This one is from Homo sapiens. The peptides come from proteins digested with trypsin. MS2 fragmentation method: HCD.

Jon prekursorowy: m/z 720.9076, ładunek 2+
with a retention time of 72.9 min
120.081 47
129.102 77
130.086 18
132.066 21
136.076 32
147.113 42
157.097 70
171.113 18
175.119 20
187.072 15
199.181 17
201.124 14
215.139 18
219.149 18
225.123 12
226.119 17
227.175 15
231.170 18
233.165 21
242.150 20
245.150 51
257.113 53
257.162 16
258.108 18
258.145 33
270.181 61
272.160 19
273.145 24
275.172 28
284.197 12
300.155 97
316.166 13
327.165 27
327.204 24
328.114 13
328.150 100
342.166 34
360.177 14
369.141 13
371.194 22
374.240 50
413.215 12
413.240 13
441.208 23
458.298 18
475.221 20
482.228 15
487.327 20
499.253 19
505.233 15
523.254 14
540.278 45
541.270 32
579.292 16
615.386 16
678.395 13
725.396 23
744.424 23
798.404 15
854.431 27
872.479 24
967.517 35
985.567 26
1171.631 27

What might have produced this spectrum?
[Carbamyl]-LLGELQEQIVQK
Confidence: near certain

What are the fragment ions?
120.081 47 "n/a"
129.102 77 "a1"
130.086 18 "y1-NH3"
132.066 21 "n/a"
136.076 32 "n/a"
147.113 42 "y1"
157.097 70 "b1"
171.113 18 "n/a"
175.119 20 "n/a"
187.072 15 "n/a"
199.181 17 "n/a"
201.124 14 "n/a"
215.139 18 "n/a"
219.149 18 "n/a"
225.123 12 "n/a"
226.119 17 "n/a"
227.175 15 "n/a"
231.170 18 "n/a"
233.165 21 "n/a"
242.150 20 "n/a"
245.150 51 "n/a"
257.113 53 "n/a"
257.162 16 "y2-H2O"
258.108 18 "n/a"
258.145 33 "y2-NH3"
270.181 61 "b2"
272.160 19 "n/a"
273.145 24 "n/a"
275.172 28 "y2"
284.197 12 "n/a"
300.155 97 "int. LGE"
316.166 13 "n/a"
327.165 27 "n/a"
327.204 24 "b3"
328.114 13 "n/a"
328.150 100 "n/a"
342.166 34 "n/a"
360.177 14 "n/a"
369.141 13 "n/a"
371.194 22 "int. ELQ"
374.240 50 "y3"
413.215 12 "n/a"
413.240 13 "int. LGEL"
441.208 23 "n/a"
458.298 18 "n/a"
475.221 20 "n/a"
482.228 15 "n/a"
487.327 20 "y4"
499.253 19 "int. LQEQ"
505.233 15 "n/a"
523.254 14 "n/a"
540.278 45 "n/a"
541.270 32 "n/a"
579.292 16 "n/a"
615.386 16 "y5"
678.395 13 "n/a"
725.396 23 "n/a"
744.424 23 "y6"
798.404 15 "n/a"
854.431 27 "n/a"
872.479 24 "y7"
967.517 35 "n/a"
985.567 26 "y8"
1171.631 27 "y10"

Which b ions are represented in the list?
b1, b2 and b3.

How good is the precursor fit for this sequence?
The calculated value is m/z 720.9065, and the resulting error is +1.6 ppm.

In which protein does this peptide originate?
A-kinase anchor protein 9 (AKAP9, Q99996), residues 358 to 369.

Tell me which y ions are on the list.
y1, y2, y3, y4, y5, y6, y7, y8 and y10.